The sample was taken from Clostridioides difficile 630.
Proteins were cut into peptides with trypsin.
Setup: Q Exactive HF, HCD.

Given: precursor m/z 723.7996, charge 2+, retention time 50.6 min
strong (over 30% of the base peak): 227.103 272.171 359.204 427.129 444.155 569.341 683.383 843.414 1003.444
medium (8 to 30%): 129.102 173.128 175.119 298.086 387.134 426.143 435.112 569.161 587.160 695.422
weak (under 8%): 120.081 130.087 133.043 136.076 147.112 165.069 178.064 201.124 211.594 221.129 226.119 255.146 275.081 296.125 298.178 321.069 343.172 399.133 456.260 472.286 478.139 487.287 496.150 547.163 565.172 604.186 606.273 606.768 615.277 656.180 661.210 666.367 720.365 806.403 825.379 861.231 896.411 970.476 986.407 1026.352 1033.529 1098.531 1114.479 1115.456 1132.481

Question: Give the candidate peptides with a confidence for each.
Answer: C(cam)GPEC(cam)C(cam)NPISPR
Match confidence: 0.99

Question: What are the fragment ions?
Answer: 133.043 -> a1+, 173.128 -> IS-CO internal, 175.119 -> y1+, 201.124 -> IS internal, 227.103 -> PE internal, 255.146 -> y2-NH3+, 272.171 -> y2+, 275.081 -> C(cam)N internal, 298.178 -> PIS internal, 321.069 -> C(cam)C(cam) internal, 359.204 -> y3+, 387.134 -> PEC(cam) internal, 426.143 -> b4-H2O+, 435.112 -> C(cam)C(cam)N internal, 444.155 -> b4+, 472.286 -> y4+, 547.163 -> PEC(cam)C(cam) internal, 569.341 -> y5+, 604.186 -> b5+, 606.273 -> y10-H2O++, 615.277 -> y10++, 661.210 -> PEC(cam)C(cam)N internal, 683.383 -> y6+, 843.414 -> y7+, 861.231 -> b7-NH3+, 1003.444 -> y8+, 1114.479 -> y9-H2O+, 1115.456 -> y9-NH3+, 1132.481 -> y9+